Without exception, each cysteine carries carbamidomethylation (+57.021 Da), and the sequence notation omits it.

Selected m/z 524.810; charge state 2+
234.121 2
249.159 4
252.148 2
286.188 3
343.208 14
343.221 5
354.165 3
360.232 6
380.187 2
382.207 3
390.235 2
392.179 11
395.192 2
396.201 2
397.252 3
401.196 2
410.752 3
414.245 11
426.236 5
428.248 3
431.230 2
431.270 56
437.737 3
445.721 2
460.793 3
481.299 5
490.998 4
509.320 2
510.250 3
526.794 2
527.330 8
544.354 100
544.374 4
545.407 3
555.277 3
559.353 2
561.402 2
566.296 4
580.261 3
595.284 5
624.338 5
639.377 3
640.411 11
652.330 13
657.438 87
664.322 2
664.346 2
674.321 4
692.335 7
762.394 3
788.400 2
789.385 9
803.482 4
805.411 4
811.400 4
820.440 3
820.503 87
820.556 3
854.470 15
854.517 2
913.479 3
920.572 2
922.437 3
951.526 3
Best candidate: EVYLLAGKR
Confidence: very high
Modifications: none
Molecular formula: C48H81N13O13
Matched intensity: 68%
Bonds covered: 5 of 8
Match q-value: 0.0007
Precursor neutral mass: 1047.605 Da
Marked peaks:
360.232	y3
431.270	y4
544.354	y5
657.438	y6
820.503	y7
410.752	y7++
392.179	b3
286.188	y2-NH3
343.208	y3-NH3
414.245	y4-NH3
527.330	y5-NH3
640.411	y6-NH3
390.235	internal-YLL

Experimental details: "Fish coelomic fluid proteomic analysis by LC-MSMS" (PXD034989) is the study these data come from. Whole fluids stacked on NuPAGE gel and in-gel trypsin digested; HPLC fractions digested in solution. nanoLC on Aurora C18 column with 120 min (fluids) or 40 min (fractions) gradient, timsTOF Pro PASEF DDA. The enzyme used for digestion was trypsin. Note that the instrument was timsTOF Pro.